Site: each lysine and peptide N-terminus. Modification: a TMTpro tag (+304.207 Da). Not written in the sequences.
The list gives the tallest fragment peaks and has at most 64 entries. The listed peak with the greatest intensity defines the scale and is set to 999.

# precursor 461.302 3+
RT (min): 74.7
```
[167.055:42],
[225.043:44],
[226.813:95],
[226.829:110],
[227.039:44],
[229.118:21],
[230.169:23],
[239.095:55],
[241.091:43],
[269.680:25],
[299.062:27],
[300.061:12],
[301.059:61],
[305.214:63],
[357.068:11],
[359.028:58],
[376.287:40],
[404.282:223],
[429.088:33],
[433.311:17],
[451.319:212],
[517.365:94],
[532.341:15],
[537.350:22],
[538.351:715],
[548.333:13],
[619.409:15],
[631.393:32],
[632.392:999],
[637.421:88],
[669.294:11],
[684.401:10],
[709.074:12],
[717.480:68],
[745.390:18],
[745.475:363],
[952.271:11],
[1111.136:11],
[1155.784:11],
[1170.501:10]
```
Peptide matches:
#1 VIDLVSK [75%]
#2 VIDIVSK [20%]
Precursor neutral mass: 1380.884 Da
Matched peaks (first sequence):
- 632.392: b3
- 538.351: y2
- 745.475: b4
- 404.282: b1
- 451.319: y1
- 517.365: b2
- 637.421: y3
- 717.480: a4
- 305.214: tag ion
- 376.287: a1
- 269.680: y2^2
- 229.118: internal-ID
- 433.311: y1-H2O
- 619.409: y3-H2O

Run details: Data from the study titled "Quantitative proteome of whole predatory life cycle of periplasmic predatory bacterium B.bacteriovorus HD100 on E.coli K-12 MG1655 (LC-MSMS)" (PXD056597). The sample was obtained from Bdellovibrio bacteriovorus HD100. Recorded for this sample: strain: HD100 and K-12 MG1655; material: cell pellet; genotype: wild type; medium: Ca/HEPES buffer. The proteins underwent trypsin digestion. Acquired on Orbitrap Fusion Lumos.